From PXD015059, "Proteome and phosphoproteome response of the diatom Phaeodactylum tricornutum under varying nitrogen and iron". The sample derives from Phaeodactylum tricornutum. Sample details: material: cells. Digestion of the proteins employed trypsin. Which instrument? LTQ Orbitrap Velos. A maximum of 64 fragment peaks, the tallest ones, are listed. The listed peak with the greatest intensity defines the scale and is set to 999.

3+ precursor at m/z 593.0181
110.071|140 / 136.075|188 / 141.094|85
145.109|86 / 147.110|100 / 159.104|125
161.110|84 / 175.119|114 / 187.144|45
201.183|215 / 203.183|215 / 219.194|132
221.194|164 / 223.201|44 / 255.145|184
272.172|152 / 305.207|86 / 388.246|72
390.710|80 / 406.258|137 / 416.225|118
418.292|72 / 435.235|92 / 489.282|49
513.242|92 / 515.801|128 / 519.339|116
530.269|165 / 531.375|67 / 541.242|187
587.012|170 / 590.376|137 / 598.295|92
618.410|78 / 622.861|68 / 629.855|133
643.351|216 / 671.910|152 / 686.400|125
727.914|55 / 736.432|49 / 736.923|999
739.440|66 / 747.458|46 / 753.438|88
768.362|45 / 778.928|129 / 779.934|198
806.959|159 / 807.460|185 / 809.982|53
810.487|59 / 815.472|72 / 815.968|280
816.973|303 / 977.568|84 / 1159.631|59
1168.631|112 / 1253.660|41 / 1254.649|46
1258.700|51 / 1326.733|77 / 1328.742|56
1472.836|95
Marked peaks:
imm Y	136.08
y1	175.12
y2-NH3	255.15
y2	272.17
b1	406.26
y3	435.24
y5^2+	515.80
b2	519.34
precursor-H2O^3+	587.01
b5^2+	590.38
y4	598.30
b3	618.41
y7^2+	629.86
b6^2+	671.91
y8^2+	686.40
b4	747.46
b7^2+	753.44
y6	1159.63
y7	1258.70
Candidate: [+304.2054]-TIVEK[+304.2054]YYPR 99%
Molecular formula: C69[13C]14H133N19[15N]2O21; Bond coverage: 8 of 8; Source protein: 40S ribosomal protein S17 (PTTT1_LOCUS51607, A0A8J9X8E5); Position in protein: 13-21; Neutral mass: 1776.032 Da; Residues the ladder does not order: none